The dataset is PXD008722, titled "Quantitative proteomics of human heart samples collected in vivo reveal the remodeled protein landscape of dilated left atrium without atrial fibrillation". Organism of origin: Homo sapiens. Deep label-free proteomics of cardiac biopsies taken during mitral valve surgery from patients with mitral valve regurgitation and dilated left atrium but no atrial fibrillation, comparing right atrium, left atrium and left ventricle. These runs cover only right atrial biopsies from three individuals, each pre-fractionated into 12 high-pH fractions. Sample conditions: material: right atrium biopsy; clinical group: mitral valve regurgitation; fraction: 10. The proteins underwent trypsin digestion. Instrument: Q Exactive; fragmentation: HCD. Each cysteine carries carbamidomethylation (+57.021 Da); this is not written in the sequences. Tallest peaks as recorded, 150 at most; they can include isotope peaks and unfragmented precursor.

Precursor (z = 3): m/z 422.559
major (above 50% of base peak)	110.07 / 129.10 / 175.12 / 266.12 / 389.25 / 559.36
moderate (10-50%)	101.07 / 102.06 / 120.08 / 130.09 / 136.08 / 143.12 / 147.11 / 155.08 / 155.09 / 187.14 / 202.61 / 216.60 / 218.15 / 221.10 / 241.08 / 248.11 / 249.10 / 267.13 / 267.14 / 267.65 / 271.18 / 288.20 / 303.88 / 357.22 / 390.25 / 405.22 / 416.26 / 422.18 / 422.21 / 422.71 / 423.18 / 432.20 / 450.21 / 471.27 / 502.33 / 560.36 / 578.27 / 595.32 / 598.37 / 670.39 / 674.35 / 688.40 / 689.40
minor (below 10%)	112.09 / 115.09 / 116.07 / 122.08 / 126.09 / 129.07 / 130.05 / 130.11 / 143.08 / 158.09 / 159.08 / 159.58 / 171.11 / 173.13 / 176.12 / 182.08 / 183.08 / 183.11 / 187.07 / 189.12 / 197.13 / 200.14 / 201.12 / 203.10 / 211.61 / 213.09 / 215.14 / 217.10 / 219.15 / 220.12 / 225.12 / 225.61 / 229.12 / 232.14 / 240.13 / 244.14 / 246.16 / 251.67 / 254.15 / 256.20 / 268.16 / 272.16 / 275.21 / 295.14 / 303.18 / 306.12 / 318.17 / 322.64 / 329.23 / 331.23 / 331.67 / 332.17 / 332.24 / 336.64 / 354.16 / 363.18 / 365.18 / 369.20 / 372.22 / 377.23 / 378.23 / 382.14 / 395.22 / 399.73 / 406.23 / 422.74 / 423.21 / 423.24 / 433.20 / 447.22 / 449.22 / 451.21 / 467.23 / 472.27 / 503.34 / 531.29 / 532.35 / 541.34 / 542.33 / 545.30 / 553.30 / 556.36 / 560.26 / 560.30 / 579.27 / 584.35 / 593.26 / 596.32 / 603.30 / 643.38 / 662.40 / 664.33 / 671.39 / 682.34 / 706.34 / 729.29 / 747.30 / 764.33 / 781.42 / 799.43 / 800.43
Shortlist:
#1 HQPSQEGLTLR: 99%
Calculated monoisotopic mass: 1264.6524 Da
Explained intensity: 53%
Bonds covered: 9 of 10
Protein match: Obscurin (OBSCN, Q5VST9)
Organism: Homo sapiens
Neutral mass: 1264.655 Da
Assigned peaks:
266.12 → b2
559.36 → y5
389.25 → y3
110.07 → immonium H
175.12 → y1
102.06 → immonium E
688.40 → y6
249.10 → b2-NH3
432.20 → b4-H2O
502.33 → y4
143.12 → int GL-CO
578.27 → b5
101.07 → immonium Q
560.36 → y5 13C
450.21 → b4
288.20 → y2
216.60 → b4-H2O²⁺
187.14 → int LT-CO
689.40 → y6 13C
670.39 → y6-H2O
422.21 → a4
267.13 → b2 13C
271.18 → y2-NH3
390.25 → y3 13C
248.11 → b2-H2O
171.11 → int GL
764.33 → b7
215.14 → int LT
747.30 → b7-NH3
187.07 → int EG
372.22 → y3-NH3
579.27 → b5 13C
433.20 → b4-H2O 13C
254.15 → int GLT-H2O
560.26 → b5-H2O
225.61 → b4²⁺
158.09 → y1-NH3
799.43 → y7-NH3
272.16 → int GLT
541.34 → y5-H2O
363.18 → b3
542.33 → y5-NH3
399.73 → y7-H2O²⁺
451.21 → b4 13C
800.43 → y7-NH3 13C
503.34 → y4 13C
251.67 → y4²⁺
217.10 → b4-H2O²⁺ 13C
112.09 → immonium R-NH3
354.16 → b6²⁺
176.12 → y1 13C
159.08 → int EG-CO
197.13 → int LT-H2O
671.39 → y6-H2O 13C